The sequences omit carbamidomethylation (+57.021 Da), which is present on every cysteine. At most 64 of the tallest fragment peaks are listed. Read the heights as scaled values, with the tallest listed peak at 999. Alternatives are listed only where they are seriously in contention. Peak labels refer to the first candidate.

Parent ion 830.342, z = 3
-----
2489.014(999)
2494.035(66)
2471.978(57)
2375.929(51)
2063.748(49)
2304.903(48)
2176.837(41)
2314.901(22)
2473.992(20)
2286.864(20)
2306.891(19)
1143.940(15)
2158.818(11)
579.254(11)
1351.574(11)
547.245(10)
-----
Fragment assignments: {"y5": 579.254, "y19-H2O^2": 1143.940, "b11": 1351.574, "y17": 2063.748, "y18-H2O": 2158.818, "y18": 2176.837, "y19-H2O": 2286.864, "y19": 2304.903, "b20": 2314.901, "y20": 2375.929, "p": 2489.014}
Peptide: IAQLEEELEEEQGNMEAMSDR + a calcium ion in place of two protons (+37.947 Da) (site open) - tentative, 40%
Precursor neutral mass: 2488.004 Da

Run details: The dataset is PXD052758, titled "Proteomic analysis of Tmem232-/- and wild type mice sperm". Organism of origin: Mus musculus. Conditions of this sample: material: sperm from caudal epididymis; time: 8 weeks old; multiplexed genotypes: Tmem232 knockout and wild type. enzyme=trypsin. The peptides were measured on timsTOF Pro. Fragment m/z values are singly charged equivalents where a charge could be assigned, and as recorded otherwise.